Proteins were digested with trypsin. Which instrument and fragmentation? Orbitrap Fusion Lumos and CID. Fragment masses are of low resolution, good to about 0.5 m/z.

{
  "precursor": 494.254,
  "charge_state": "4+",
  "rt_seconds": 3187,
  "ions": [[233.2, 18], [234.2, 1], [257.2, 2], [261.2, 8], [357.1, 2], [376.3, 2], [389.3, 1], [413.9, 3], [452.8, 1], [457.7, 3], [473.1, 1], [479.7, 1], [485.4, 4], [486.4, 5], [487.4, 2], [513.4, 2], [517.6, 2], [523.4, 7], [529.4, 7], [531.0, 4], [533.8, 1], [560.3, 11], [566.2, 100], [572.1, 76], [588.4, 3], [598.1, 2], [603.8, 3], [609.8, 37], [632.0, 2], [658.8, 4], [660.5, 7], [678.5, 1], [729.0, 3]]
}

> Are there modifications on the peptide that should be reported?
Modified: yes (a TMT 6/10/11-plex tag on K15).

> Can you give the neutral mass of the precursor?
A neutral mass of 1972.987 Da follows from (m/z − 1.00728) × 4.

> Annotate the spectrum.
376.3 → y1+
413.9 → y5++
531.0 → y7++
588.4 → y8++
660.5 → y10++
729.0 → y11++
572.1 → y13+++
609.8 → y14+++
261.2 → b2+
457.7 → b8++
233.2 → a2+

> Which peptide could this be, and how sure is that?
FLQEHGSDSFLAEHK[TMT6plex] (confident)